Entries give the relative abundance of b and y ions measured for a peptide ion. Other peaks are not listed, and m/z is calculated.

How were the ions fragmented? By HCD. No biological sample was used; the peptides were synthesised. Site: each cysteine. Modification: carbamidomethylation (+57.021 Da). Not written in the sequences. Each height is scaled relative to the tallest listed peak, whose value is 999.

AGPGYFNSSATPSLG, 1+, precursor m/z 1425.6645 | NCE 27
'373.208' '210' "y4", '446.203' '70' "b5", '474.256' '90' "y5", '593.272' '190' "b6", '707.315' '140' "b7", '794.347' '130' "b8"
'833.400' '80' "y9", '881.379' '130' "b9", '952.416' '250' "b10", '980.468' '40' "y10", '1053.464' '999' "b11", '1150.516' '30' "b12"
'1237.548' '80' "b13", '1297.606' '250' "y13", '1350.632' '190' "b14", '1354.627' '40' "y14"

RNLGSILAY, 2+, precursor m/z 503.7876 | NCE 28
'182.081' '999' "y1", '253.118' '639' "y2", '264.648' '10' "b5++", '321.190' '110' "b6++", '366.202' '40' "y3", '377.732' '220' "b7++"
'384.235' '10' "b3", '413.251' '40' "b8++", '441.257' '10' "b4", '528.289' '150' "b5", '641.373' '999' "b6", '754.457' '989' "b7"
'825.494' '649' "b8"

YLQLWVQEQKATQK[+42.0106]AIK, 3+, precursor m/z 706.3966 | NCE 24
'147.113' '10' "y1", '277.155' '180' "b2", '405.213' '220' "b3", '465.293' '10' "y8++", '518.297' '70' "b4", '593.843' '50' "y10++"
'657.872' '170' "y11++", '704.377' '30' "b5", '707.407' '280' "y12++", '730.446' '10' "y6", '800.446' '789' "y13++", '801.483' '40' "y7"
'856.988' '729' "y14++", '921.018' '999' "y15++", '977.560' '90' "y16++"

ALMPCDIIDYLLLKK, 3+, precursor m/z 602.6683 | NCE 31
'147.113' '170' "y1", '185.128' '619' "b2", '275.208' '170' "y2", '316.169' '40' "b3", '388.292' '120' "y3", '389.265' '30' "y6++"
'501.376' '130' "y4", '614.460' '60' "y5", '697.392' '110' "y11++", '745.918' '999' "y12++", '777.523' '110' "y6", '811.438' '230' "y13++"
'892.550' '120' "y7", '1005.634' '100' "y8", '1118.718' '50' "y9", '1233.745' '90' "y10", '1393.776' '50' "y11"

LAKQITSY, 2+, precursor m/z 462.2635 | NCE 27
'182.081' '959' "y1", '185.128' '240' "b2", '269.113' '999' "y2", '313.223' '50' "b3", '328.211' '90' "b6++", '370.161' '130' "y3"
'371.727' '70' "b7++", '441.282' '250' "b4", '554.366' '290' "b5", '655.414' '340' "b6", '739.398' '619' "y6", '742.446' '260' "b7"
'810.436' '509' "y7"

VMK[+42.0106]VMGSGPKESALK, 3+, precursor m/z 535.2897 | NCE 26
'147.113' '30' "y1", '231.116' '80' "b2", '401.222' '140' "b3", '418.266' '10' "y4", '458.759' '10' "y9++", '487.269' '50' "y10++"
'500.290' '20' "b4", '529.280' '10' "b10++", '552.790' '230' "y11++", '602.324' '490' "y12++", '687.376' '999' "y13++", '752.897' '360' "y14++"
'772.456' '10' "y7", '829.478' '20' "y8", '916.510' '10' "y9", '973.531' '40' "y10", '1057.553' '10' "b10", '1104.572' '60' "y11"
'1203.640' '10' "y12"

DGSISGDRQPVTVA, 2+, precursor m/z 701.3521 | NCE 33
'173.056' '220' "b2", '189.123' '509' "y2", '260.088' '999' "b3", '290.171' '210' "y3", '373.172' '160' "b4", '394.680' '10' "b8++"
'458.710' '370' "b9++", '460.204' '110' "b5", '486.292' '90' "y5", '507.236' '280' "b10++", '517.225' '20' "b6", '556.770' '130' "b11++"
'607.294' '190' "b12++", '788.353' '240' "b8", '885.479' '60' "y8", '916.412' '789' "b9", '942.500' '360' "y9", '1013.465' '30' "b10"
'1029.532' '859' "y10", '1112.533' '470' "b11", '1142.616' '60' "y11", '1213.581' '240' "b12"

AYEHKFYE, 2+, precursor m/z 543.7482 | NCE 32
'148.060' '809' "y1", '235.108' '889' "b2", '311.124' '759' "y2", '362.177' '380' "y5++", '364.150' '70' "b3", '388.690' '100' "b6++"
'426.698' '310' "y6++", '458.192' '70' "y3", '470.222' '260' "b7++", '501.209' '300' "b4", '508.230' '769' "y7++", '586.287' '769' "y4"
'629.304' '509' "b5", '723.346' '999' "y5", '776.373' '729' "b6", '852.389' '679' "y6", '939.436' '180' "b7", '1015.452' '110' "y7"

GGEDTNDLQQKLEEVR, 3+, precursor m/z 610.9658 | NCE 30
'115.050' '370' "b2", '175.119' '270' "y1", '244.093' '220' "b3", '274.187' '340' "y2", '359.120' '140' "b4", '403.230' '340' "y3"
'460.167' '100' "b5", '532.273' '839' "y4", '571.830' '40' "y9++", '593.770' '40' "b11++", '629.344' '180' "y10++", '645.357' '999' "y5"
'686.365' '210' "y11++", '736.889' '280' "y12++", '794.402' '340' "y13++", '858.924' '120' "y14++"

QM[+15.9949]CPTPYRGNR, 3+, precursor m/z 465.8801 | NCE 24
'276.101' '70' "b2", '381.704' '170' "y6++", '432.228' '70' "y7++", '480.754' '999' "y8++", '560.769' '689' "y9++", '634.287' '60' "y10++"

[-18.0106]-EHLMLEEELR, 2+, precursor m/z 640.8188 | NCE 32
'175.119' '110' "y1", '249.098' '999' "b2", '288.203' '150' "y2", '362.182' '789' "b3", '417.246' '60' "y3", '493.223' '260' "b4"
'546.288' '150' "y4", '585.303' '20' "y9++", '606.307' '60' "b5", '675.331' '400' "y5", '735.349' '80' "b6", '788.415' '529' "y6"
'864.392' '10' "b7", '919.455' '609' "y7", '993.435' '20' "b8", '1032.539' '340' "y8"

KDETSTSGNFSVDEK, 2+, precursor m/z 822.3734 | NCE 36
'147.113' '757' "y1", '244.129' '439' "b2", '276.155' '969' "y2", '373.172' '378' "b3", '391.182' '999' "y3", '474.219' '136' "b4"
'490.251' '348' "y4", '534.236' '76' "b10++", '561.251' '121' "b5", '577.283' '560' "y5", '662.299' '136' "b6", '724.351' '348' "y6"
'749.331' '121' "b7", '806.353' '136' "b8", '838.394' '91' "y7", '895.416' '348' "y8", '920.396' '272' "b9", '982.448' '363' "y9"
'1067.464' '121' "b10", '1083.495' '242' "y10", '1154.496' '121' "b11", '1170.527' '287' "y11", '1253.564' '91' "b12", '1271.575' '212' "y12"
'1400.618' '45' "y13", '1515.645' '121' "y14"

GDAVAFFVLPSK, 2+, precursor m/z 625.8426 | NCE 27
'147.113' '30' "y1", '173.056' '50' "b2", '234.145' '40' "y2", '244.093' '629' "b3", '331.198' '739' "y3", '343.161' '200' "b4"
'414.198' '130' "b5", '419.247' '20' "y7++", '444.282' '300' "y4", '543.350' '140' "y5", '561.267' '60' "b6", '690.419' '320' "y6"
'708.335' '40' "b7", '807.404' '40' "b8", '837.487' '609' "y7", '908.524' '999' "y8", '920.488' '30' "b9", '1007.592' '130' "y9"
'1078.630' '30' "y10"